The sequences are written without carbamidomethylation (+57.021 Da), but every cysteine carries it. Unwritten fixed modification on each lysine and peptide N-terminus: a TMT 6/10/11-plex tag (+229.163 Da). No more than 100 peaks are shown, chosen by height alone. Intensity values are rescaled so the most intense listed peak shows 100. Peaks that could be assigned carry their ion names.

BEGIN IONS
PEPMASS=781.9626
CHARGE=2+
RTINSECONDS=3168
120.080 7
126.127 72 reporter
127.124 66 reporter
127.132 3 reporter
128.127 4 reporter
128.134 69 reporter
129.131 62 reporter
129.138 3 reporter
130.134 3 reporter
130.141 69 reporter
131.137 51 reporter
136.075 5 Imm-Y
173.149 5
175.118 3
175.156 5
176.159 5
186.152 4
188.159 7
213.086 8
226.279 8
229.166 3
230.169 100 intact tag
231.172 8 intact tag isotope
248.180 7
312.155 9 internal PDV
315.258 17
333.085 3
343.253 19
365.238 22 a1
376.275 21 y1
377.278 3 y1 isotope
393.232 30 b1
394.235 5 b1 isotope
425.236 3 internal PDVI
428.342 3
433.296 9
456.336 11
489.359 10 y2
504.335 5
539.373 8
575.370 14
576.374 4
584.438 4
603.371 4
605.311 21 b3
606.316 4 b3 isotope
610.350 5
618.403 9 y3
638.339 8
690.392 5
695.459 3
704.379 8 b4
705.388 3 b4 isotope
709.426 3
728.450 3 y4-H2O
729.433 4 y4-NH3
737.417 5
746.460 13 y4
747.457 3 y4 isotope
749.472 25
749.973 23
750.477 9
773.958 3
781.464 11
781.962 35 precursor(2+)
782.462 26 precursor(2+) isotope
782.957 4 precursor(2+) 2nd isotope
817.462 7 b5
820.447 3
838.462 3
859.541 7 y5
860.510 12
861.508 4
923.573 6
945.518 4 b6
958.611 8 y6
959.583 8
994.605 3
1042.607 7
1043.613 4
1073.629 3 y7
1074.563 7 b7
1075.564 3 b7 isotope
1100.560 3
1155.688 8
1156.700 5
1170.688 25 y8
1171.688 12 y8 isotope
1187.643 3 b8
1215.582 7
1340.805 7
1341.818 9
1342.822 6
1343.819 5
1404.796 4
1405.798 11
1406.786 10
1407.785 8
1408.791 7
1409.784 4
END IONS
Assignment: YPDVIQELK
Est. probability: 99%
Modifications: only the fixed ones; Chemical formula: C67[13C]8H121N13[15N]2O20; Error: -1.0 ppm; Matched intensity: 67%; Bond coverage: 8 of 8; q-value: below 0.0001; Species: Homo sapiens; Precursor neutral mass: 1561.911 Da

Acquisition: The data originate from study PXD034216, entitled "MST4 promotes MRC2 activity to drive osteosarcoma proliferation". The analysed material came from Homo sapiens. The study examines how the kinase MST4 drives osteosarcoma cell proliferation. SaOS-2 osteosarcoma cells overexpressing MST4 were compared with empty-vector control cells (three dish replicates each) by TMT-labelled quantitative proteomics, with follow-up PRM validation and siRNA knockdown of candidate proteins. The sample: strain: SaOS-2; material: osteosarcoma cells; tmt mix: MST4 overexpression and empty vector control, three replicates each. Cleaved with trypsin. Instrument = Orbitrap Fusion; fragmentation = HCD.